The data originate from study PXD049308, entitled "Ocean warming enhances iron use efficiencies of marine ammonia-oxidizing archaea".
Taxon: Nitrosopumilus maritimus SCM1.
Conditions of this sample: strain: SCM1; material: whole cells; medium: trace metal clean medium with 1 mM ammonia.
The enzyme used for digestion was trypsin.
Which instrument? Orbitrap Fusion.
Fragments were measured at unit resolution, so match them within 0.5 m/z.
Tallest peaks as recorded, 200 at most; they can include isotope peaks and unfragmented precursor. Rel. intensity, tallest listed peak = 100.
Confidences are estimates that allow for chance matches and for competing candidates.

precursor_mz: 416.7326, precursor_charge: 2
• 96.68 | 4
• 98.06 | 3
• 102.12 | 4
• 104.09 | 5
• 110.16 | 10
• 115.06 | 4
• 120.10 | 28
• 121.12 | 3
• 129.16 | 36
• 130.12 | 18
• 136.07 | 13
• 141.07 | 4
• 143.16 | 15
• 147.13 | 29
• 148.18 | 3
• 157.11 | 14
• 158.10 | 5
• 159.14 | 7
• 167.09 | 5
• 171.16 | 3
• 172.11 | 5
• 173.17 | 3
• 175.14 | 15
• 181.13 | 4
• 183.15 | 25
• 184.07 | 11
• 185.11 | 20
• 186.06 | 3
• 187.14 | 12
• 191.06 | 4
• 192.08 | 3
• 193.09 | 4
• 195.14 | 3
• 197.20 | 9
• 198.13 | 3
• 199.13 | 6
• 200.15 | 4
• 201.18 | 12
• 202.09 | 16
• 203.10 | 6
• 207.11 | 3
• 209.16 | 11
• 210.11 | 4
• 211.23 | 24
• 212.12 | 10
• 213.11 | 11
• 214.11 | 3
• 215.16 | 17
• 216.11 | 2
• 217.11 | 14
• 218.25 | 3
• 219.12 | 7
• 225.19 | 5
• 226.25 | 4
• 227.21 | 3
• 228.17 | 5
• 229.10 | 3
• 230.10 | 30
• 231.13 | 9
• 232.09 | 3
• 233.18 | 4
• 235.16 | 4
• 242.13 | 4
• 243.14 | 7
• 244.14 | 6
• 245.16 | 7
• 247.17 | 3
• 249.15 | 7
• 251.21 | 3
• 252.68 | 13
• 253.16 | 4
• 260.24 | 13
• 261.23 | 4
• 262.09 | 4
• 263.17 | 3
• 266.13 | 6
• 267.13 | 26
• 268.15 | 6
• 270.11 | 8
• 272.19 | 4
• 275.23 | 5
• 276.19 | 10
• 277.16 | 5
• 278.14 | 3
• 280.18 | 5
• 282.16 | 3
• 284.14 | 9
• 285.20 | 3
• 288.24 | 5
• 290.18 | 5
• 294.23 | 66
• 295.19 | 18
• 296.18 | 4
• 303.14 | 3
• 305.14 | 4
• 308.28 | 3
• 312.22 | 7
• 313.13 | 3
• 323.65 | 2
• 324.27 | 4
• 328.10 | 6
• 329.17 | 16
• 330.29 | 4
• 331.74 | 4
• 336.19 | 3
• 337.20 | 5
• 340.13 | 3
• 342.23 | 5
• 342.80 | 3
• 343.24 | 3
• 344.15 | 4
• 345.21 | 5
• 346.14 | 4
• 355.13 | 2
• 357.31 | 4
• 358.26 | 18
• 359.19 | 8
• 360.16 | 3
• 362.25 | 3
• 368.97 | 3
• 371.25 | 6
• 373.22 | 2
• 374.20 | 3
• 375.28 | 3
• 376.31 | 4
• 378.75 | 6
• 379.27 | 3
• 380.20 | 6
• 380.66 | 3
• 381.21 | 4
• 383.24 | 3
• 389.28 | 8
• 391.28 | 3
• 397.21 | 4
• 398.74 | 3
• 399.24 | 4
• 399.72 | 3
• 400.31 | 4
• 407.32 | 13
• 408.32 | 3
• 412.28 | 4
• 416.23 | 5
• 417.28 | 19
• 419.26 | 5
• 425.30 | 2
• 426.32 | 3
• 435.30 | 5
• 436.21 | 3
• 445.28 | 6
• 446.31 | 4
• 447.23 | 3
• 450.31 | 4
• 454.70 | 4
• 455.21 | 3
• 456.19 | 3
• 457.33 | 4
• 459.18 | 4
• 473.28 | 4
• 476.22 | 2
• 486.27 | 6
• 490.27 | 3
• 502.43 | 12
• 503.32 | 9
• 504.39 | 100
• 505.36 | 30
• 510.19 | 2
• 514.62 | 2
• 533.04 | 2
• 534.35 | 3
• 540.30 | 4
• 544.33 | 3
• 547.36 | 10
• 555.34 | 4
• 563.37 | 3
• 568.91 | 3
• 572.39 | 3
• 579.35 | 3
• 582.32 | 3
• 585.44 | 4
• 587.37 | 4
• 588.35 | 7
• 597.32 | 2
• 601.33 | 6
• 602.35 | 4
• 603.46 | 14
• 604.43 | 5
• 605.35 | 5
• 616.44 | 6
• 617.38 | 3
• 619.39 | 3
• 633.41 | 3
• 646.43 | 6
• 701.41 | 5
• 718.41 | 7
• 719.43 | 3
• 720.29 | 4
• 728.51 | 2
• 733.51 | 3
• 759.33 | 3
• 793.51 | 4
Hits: {"NDVPIFK": "secure, 99%"}
Monoisotopic mass: 831.4491 Da | Precursor mass error: +1.9 ppm | Matched intensity: 30% | Bonds covered: 6 of 6 | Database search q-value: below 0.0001 | Protein match: Phosphoribosylformylglycinamidine cyclo-ligase (purM, A9A265) | Organism: Nitrosopumilus maritimus | Observed mass: 831.451 Da | Residues whose order the peaks leave open: none
Fragment matches: 120.10 [imm(F)]; 129.16 [y1-H2O]; 147.13 [y1]; 202.09 [a2]; 213.11 [b2-NH3]; 230.10 [b2]; 252.68 [y4++]; 276.19 [y2-H2O]; 294.23 [y2]; 329.17 [b3]; 407.32 [y3]; 504.39 [y4]; 505.36 [y4 iso1]; 603.46 [y5]; 604.43 [y5 iso1]; 718.41 [y6]; 719.43 [y6 iso1]